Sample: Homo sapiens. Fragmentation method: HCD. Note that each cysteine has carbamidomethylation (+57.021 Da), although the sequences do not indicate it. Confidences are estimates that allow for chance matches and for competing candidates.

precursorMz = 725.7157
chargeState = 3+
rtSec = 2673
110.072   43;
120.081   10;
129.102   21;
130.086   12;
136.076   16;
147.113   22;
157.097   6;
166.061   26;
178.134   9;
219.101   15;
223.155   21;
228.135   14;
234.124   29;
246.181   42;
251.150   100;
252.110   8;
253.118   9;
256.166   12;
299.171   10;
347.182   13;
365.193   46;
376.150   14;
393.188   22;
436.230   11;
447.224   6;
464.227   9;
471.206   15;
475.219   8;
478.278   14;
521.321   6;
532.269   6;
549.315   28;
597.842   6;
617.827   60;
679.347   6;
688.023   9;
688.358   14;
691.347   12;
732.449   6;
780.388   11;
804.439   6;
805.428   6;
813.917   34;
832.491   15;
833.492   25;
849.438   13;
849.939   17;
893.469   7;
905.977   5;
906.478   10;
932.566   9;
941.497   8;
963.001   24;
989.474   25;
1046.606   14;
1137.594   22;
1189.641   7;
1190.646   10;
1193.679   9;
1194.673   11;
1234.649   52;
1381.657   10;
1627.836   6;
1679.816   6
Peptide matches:
1. LHNLAPGTHPPFLTFNGDVK 99%
Mods: none | Molecular formula: C101H151N27O27 | Backbone bonds with an ion: 14 of 19 | Protein match: Chloride intracellular channel protein 5 (CLIC5, Q9NZA1) | Residues: 222-241 | Measured neutral mass: 2174.125 Da
Explained peaks:
y1 147.11
y2 246.18
y5 532.27
y6 679.35
y7 780.39
y8 893.47
y10 1137.59
y11 1234.65
y11++ 617.83
y15++ 813.92
y16++ 849.44
y17++ 905.98
y18++ 963.00
y19+++ 688.02
b2 251.15
b3 365.19
b4 478.28
b5 549.32
b8 804.44
b9 941.50
y1-H2O 129.10
y1-NH3 130.09
b3-H2O 347.18
a2 223.16
a5 521.32
int NL 228.14
int HN 252.11
int NLA 299.17
int PGTH 393.19
int HNLA 436.23
Imm-H 110.07
Imm-F 120.08
y19+++ isotope 688.36
y16++ isotope 849.94
y17++ isotope 906.48